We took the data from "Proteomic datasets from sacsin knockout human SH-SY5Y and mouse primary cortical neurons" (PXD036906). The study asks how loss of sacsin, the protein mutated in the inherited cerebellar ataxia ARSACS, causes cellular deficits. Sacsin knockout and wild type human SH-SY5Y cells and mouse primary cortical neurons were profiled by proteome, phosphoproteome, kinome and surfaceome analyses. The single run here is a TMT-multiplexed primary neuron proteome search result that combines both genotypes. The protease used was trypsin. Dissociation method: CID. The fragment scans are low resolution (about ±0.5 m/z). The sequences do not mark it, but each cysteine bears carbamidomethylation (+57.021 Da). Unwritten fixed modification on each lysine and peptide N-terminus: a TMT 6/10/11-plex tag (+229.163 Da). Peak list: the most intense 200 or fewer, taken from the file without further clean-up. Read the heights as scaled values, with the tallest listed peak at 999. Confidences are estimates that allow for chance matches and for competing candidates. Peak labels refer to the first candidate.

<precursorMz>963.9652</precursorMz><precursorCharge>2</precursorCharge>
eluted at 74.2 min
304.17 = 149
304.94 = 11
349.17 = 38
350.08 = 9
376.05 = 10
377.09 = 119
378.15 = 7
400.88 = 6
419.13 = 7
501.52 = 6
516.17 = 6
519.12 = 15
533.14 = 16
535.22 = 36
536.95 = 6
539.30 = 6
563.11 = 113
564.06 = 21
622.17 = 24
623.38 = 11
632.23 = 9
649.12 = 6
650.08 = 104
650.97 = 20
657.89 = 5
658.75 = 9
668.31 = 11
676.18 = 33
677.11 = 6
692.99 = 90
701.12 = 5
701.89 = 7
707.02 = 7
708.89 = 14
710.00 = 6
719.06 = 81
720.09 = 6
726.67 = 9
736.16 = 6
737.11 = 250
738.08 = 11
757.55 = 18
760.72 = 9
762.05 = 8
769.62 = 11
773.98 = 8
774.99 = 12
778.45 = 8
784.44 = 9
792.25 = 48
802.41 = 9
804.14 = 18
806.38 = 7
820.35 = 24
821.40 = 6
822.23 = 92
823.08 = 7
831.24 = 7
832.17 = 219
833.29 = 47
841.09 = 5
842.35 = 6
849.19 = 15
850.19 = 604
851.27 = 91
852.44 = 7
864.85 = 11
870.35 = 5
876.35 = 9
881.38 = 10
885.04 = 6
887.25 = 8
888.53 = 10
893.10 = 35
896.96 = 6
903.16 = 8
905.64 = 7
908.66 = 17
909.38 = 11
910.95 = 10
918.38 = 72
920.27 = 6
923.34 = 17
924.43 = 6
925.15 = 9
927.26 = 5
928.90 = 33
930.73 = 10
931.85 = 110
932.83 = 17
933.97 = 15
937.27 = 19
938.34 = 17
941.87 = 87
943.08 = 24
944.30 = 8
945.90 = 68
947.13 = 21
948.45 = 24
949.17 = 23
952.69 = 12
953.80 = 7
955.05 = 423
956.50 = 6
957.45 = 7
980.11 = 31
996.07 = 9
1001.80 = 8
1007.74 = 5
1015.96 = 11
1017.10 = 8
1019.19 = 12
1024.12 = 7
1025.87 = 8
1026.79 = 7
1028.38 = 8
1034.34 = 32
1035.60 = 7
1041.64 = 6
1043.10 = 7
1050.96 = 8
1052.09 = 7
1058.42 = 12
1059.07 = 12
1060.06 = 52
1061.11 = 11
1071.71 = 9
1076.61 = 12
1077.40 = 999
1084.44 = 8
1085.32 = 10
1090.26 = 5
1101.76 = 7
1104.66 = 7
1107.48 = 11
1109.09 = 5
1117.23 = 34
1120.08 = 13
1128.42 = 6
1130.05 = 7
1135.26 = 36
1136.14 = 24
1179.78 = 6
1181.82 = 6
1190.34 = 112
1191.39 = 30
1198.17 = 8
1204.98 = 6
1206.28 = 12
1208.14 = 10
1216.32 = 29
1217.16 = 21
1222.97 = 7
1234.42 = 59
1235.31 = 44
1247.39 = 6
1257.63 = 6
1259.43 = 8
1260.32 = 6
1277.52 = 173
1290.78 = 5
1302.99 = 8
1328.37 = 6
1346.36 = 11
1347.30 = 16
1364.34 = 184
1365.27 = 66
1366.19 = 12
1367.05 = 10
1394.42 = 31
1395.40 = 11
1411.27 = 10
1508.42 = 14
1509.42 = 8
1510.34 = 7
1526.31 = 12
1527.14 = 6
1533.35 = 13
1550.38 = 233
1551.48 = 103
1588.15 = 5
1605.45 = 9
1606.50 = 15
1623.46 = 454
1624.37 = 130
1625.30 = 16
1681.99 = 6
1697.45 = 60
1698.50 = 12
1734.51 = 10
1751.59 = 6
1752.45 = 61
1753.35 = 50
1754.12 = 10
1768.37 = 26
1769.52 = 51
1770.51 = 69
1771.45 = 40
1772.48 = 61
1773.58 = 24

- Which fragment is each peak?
    377.09 b1
  378.15 b1 iso1
  535.22 a2
  563.11 b2
  564.06 b2 iso1
  622.17 a3
  650.08 b3
  650.97 b3 iso1
  692.99 y5
  719.06 b4-H2O
  720.09 b4-H2O iso1
  737.11 b4
  738.08 b4 iso1
  792.25 y6
  822.23 a5
  832.17 b5-H2O
  833.29 b5-H2O iso1
  850.19 b5
  851.27 b5 iso1
  893.10 y7
  955.05 p-H2O^2+
  980.11 y8
  1034.34 b7
  1077.40 y9
  1117.23 b8-H2O
  1135.26 b8
  1136.14 b8 iso1
  1190.34 y10
  1191.39 y10 iso1
  1216.32 b9-H2O
  1217.16 b9-H2O iso1
  1234.42 b9
  1235.31 b9 iso1
  1277.52 y11
  1364.34 y12
  1365.27 y12 iso1
  1394.42 b10
  1395.40 b10 iso1
  1550.38 y13
  1551.48 y13 iso1
  1623.46 b12
  1624.37 b12 iso1
  1752.45 b13
  1753.35 b13 iso1

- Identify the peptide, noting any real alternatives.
  FWSSLPSTVCNDER
Estimated confidence: secure
Not ruled out: none

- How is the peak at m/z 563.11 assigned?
  The annotation at m/z 563.11 is b2, which stands for the first 2 residues (FW), charge 1+.